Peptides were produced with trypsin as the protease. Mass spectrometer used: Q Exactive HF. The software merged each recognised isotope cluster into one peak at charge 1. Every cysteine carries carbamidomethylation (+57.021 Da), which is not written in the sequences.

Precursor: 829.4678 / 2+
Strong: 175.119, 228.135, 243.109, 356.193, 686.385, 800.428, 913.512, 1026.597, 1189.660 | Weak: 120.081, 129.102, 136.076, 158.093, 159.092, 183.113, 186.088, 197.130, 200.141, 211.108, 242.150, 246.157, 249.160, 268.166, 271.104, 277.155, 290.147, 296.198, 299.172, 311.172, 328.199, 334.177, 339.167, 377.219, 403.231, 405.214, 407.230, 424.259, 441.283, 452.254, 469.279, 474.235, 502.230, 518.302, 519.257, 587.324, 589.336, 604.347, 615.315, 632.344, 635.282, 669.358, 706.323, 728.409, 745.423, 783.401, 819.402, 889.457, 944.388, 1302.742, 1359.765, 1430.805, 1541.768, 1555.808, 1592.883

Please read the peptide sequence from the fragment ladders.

From precursor m/z 829.4678 and charge 2+, the neutral mass comes to 1656.921 Da.

The y-ion series, read from the C-terminus, with a start of 19.018 (water plus a proton):
y1 175.119: +156.101 = R
y2 290.147: +115.028 = D
y3 403.231: +113.084 = L/I
y5 589.336: +186.105 = tentatively S + V, order unknown
y6 686.385: +97.049 = P
y7 800.428: +114.043 = N
y8 913.512: +113.084 = L/I
y9 1026.597: +113.085 = L/I
y10 1189.660: +163.063 = Y
y11 1302.742: +113.082 = L/I
y12 1359.765: +57.023 = G
y13 1430.805: +71.040 = A
From the last y ion to the whole peptide (MH+): 227.12 = tentatively A + R, or L/I + N, or Q + V, order unknown

From the N-terminus, the b series, with one proton (1.007) as its origin:
b2 228.135: +227.128 = tentatively A + R, or L/I + N, or Q + V, order unknown
b3 299.172: +71.037 = A
b4 356.193: +57.021 = G
b5 469.279: +113.086 = L/I
b6 632.344: +163.065 = Y
b7 745.423: +113.079 = L/I

Together the steps give (227.128 Da)AGLYLLNP(186.105 Da)LDR, with each open stretch written as its mass. I and L are not distinguished.

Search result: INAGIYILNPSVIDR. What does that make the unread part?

Gap 227.128 -> IN (227.127)
Gap 186.105 -> SV (186.100)
Peptide mass: 1656.920 Da (calculated).

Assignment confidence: very strong
Marked peaks: imm Y (136.076), y1-NH3 (158.093), y1 (175.119), int(NA) (186.088), a2 (200.141), b2-NH3 (211.108), b2 (228.135), int(AGI) (242.150), int(NAG) (243.109), int(IY-CO) (249.160), int(IY) (277.155), y2 (290.147), b3 (299.172), a4 (328.199), int(GIY) (334.177), b4-NH3 (339.167), b4 (356.193), y3 (403.231), int(AGIY) (405.214), a5 (441.283), b5-NH3 (452.254), b5 (469.279), y5 (589.336), a6 (604.347), b6-NH3 (615.315), b6 (632.344), y6-NH3 (669.358), y6 (686.385), b7 (745.423), y7-NH3 (783.401), y7 (800.428), y8 (913.512), y9 (1026.597), y10 (1189.660), y11 (1302.742), y12 (1359.765), y13 (1430.805)